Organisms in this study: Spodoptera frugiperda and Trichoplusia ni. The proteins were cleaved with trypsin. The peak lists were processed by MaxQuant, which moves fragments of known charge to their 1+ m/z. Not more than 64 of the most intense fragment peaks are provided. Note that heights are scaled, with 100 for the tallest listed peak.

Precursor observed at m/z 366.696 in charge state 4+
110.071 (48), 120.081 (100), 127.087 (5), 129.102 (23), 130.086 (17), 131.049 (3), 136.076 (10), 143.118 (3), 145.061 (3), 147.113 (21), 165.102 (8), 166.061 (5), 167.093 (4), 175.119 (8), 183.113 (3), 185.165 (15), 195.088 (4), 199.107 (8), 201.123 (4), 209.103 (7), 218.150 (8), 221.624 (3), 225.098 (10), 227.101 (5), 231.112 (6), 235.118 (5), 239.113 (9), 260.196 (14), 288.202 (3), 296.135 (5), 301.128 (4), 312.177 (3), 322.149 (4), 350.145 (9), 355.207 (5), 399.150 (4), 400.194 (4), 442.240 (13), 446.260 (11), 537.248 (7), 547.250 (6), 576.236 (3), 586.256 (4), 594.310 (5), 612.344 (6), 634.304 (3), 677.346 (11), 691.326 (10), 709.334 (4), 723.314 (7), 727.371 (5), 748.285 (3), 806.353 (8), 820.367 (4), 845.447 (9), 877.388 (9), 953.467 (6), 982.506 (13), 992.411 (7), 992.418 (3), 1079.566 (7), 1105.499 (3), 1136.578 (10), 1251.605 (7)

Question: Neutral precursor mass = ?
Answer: Taking the proton mass 1.00728 off the m/z and then multiplying by 4 gives 1462.755 Da.

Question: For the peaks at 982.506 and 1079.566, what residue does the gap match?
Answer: The peaks are 97.060 apart, matching proline (P) with residue mass 97.053.

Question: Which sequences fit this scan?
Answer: VIDGPHAGRN(+0.98)GEIK - 0.95

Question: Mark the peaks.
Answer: [(147.11, "y1"), (260.20, "y2"), (446.26, "y4"), (845.45, "y8"), (982.51, "y9"), (1079.57, "y10"), (1136.58, "y11"), (1251.61, "y12"), (129.10, "y1-H2O"), (130.09, "y1-NH3"), (185.17, "a2"), (400.19, "internal-AGRN(+0.98)"), (634.30, "internal-PHAGRN(+0.98)"), (110.07, "imm H")]

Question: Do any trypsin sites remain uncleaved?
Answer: 1 missed, following R9.

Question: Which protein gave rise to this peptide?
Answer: Transcription elongation factor SPT5 (LOC118273716, A0A2H1V6P2, Spodoptera frugiperda), residues 662 to 675 (other genes whose proteins hold it: 1).

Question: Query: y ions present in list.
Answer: y1, y2, y4, y8, y9, y10, y11 and y12.

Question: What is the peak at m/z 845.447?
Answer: The peak at m/z 845.447 comes from y8, that is, the last 8 residues (AGRNGEIK), charge 1+.